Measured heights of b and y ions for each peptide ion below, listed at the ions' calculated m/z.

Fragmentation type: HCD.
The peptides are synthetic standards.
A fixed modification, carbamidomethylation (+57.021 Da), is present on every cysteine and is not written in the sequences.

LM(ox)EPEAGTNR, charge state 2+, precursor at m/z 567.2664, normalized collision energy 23
175.1190 2 y1
261.1267 57 b2
289.1619 3 y2
324.1590 1 y6++
372.6854 4 y7++
390.1693 62 b3
437.2067 5 y8++
447.2310 11 y4
487.2221 1 b4
510.7244 21 y9++
518.2681 9 y5
616.2647 4 b5
647.3107 3 y6
687.3018 4 b6
744.3635 100 y7
845.3710 1 b8
873.4061 79 y8
1020.4415 2 y9

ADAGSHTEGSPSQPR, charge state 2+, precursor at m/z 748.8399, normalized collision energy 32
175.1190 7 y1
272.1717 33 y2
400.2303 6 y3
402.1619 4 b5
548.2625 51 y10++
584.3151 52 y5
591.7785 16 y11++
620.2892 16 y12++
640.2686 19 b7
655.8078 90 y13++
671.3471 18 y6
713.3213 13 y14++
728.3686 64 y7
769.3111 13 b8
857.4112 68 y8
913.3646 10 b10
958.4589 100 y9
1095.5178 21 y10
1225.5079 8 b13

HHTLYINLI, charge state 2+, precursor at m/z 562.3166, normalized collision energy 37
132.1019 70 y1
245.1321 6 b4++
245.1860 17 y2
275.1251 96 b2
326.6637 8 b5++
376.1728 19 b3
489.2568 42 b4
652.3202 100 b5
765.4042 30 b6
879.4471 44 b7

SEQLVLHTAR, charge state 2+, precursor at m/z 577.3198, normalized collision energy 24
175.1190 7 y1
217.0819 22 b2
246.1561 7 y2
299.1770 1 y5++
345.1405 52 b3
347.2037 21 y3
348.7112 2 y6++
405.2532 5 y7++
458.2245 46 b4
469.2825 63 y8++
484.2627 55 y4
533.8038 9 y9++
557.2930 31 b5
597.3467 100 y5
670.3770 9 b6
696.4152 70 y6
807.4359 9 b7
809.4992 42 y7
908.4836 4 b8
937.5578 20 y8
979.5208 3 b9

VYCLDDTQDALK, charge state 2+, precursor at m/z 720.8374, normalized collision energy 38
147.1128 45 y1
260.1969 31 y2
263.1390 58 b2
331.2340 48 y3
423.1697 36 b3
446.2609 48 y4
574.3195 24 y5
675.3672 54 y6
790.3941 37 y7
905.4211 100 y8
1018.5051 53 y9
1178.5358 35 y10
1341.5991 2 y11

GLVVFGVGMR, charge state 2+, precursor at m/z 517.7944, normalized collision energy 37
171.1128 34 b2
175.1190 14 y1
270.1812 42 b3
306.1594 2 y2
333.6732 1 y6++
363.1809 11 y3
369.2496 2 b4
462.2493 7 y4
519.2708 48 y5
666.3392 100 y6
765.4076 67 y7
864.4760 18 y8

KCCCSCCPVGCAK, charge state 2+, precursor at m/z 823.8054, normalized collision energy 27
147.1128 17 y1
218.1499 23 y2
289.1329 25 b2
378.1806 19 y3
435.2020 100 y4
449.1635 8 b3
508.6474 7 b7++
534.2704 9 y5
557.1738 3 b8++
606.7080 5 b9++
609.1942 7 b4
631.3232 71 y6
635.2187 5 b10++
679.7426 5 y11++
696.2262 8 b5
750.7526 8 b12++
759.7579 50 y12++
791.3539 28 y7
856.2568 14 b6
951.3845 18 y8
1016.2875 45 b7
1038.4165 33 y9
1113.3403 5 b8
1198.4471 34 y10
1212.4087 52 b9
1269.4302 15 b10
1358.4778 61 y11
1429.4608 15 b11
1500.4979 15 b12
1518.5084 56 y12

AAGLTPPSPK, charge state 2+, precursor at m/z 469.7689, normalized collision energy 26
143.0815 29 b2
147.1128 1 y1
200.1030 29 b3
244.1656 6 y2
263.1552 2 y5++
313.1870 11 b4
313.6790 6 y6++
331.1976 2 y3
370.2211 1 y7++
414.2347 10 b5
428.2504 6 y4
434.2504 2 y9++
525.3031 100 y5
608.3402 4 b7
626.3508 87 y6
695.3723 1 b8
739.4349 7 y7
796.4564 77 y8
867.4935 4 y9

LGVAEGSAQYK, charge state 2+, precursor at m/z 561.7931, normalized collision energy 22
147.1128 7 y1
171.1128 22 b2
270.1812 51 b3
310.1761 14 y2
341.2183 34 b4
427.2061 6 y8++
438.2347 5 y3
470.2609 31 b5
476.7404 51 y9++
505.2511 11 y10++
509.2718 13 y4
527.2824 4 b6
596.3038 17 y5
614.3144 6 b7
653.3253 90 y6
685.3515 5 b8
782.3679 64 y7
813.4101 7 b9
853.4050 100 y8
952.4734 9 y9
976.4734 6 b10
1009.4949 22 y10

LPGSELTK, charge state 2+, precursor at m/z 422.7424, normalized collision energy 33
147.1128 10 y1
211.1441 3 b2
248.1605 7 y2
268.1656 1 b3
361.2445 5 y3
366.2003 100 y7++
484.2402 5 b5
577.3192 5 y5
634.3406 33 y6
731.3934 27 y7